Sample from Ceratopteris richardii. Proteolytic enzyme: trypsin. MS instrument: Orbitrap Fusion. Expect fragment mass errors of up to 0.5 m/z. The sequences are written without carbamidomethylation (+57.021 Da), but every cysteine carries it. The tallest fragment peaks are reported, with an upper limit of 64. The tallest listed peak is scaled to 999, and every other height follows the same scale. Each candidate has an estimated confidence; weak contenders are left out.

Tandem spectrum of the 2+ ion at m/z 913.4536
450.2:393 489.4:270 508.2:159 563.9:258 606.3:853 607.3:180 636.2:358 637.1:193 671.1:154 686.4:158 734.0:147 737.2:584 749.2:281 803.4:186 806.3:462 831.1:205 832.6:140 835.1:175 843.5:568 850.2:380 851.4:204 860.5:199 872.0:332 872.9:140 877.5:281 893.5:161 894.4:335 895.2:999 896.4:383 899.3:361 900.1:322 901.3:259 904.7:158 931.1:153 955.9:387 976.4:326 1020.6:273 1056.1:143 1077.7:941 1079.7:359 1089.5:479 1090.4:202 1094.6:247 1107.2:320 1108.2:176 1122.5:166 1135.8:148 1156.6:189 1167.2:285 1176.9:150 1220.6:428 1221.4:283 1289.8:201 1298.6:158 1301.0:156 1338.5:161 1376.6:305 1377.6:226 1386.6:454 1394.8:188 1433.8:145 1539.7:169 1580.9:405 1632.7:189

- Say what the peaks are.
  y4+ (450.2) | y6+ (606.3) | y6+ 13C (607.3) | b5+ (636.2) | b5+ 13C (637.1) | y7+ (737.2) | b6+ (749.2) | b7+ (806.3) | y8+ (850.2) | b9+ (976.4) | y10+ (1020.6) | y11+ (1077.7) | b10+ (1089.5) | b10+ 13C (1090.4) | b11+ (1220.6) | b11+ 13C (1221.4) | b13+ (1376.6) | b13+ 13C (1377.6) | y14+ (1394.8) | b14+ (1433.8) | b15+ (1580.9)

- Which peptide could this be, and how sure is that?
  (ac)-M(ox)EIGFLGLGIMGVGM(ox)AR [0.99]